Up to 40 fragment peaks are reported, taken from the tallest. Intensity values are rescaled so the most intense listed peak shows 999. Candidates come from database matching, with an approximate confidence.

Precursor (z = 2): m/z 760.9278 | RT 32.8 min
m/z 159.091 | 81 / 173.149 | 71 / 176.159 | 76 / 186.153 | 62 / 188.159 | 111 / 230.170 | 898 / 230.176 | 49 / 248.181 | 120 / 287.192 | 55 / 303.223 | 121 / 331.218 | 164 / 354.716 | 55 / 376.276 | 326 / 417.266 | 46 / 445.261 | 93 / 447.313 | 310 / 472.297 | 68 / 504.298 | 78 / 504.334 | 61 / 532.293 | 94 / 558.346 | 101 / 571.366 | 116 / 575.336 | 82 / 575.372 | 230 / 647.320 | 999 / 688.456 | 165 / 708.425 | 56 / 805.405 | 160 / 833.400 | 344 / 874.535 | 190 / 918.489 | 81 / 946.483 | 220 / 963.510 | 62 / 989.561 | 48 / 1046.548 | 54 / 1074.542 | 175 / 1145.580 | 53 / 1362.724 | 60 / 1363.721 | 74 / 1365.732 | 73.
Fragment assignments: y1 +K(+229.16) (376.276); y2 +A (447.313); y3 +Q (575.372); y4 +L (688.456); y5 +W (874.535); y6 +D (989.561); b1 +(+229.16)-T (331.218); b2 +N (445.261); b3 +S (532.293); b4 +D (647.320); b5 +W (833.400); b6 +L (946.483); b7 +Q (1074.542); b8 +A (1145.580); y3-NH3 (558.346); a1 (303.223); a2 (417.266); a3 (504.298); a5 (805.405); a6 (918.489); a7 (1046.548); imm. W (159.091); tag ion (230.170)
Best candidate: (+229.16)-TNSDWLQAK(+229.16) (prob. 99%)
Elemental formula: C62[13C]8H111N15[15N]2O20
Calculated monoisotopic mass: 1519.8400 Da
Precursor error: +0.7 ppm
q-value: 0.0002
Organism: Rattus norvegicus
Precursor neutral mass: 1519.841 Da
Order taken from the database: none

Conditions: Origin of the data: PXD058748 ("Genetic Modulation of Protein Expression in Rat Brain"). The biological material was derived from Rattus norvegicus. Sample details: material: whole brain. The protease used was trypsin. Instrument = Orbitrap Fusion; fragmentation = HCD.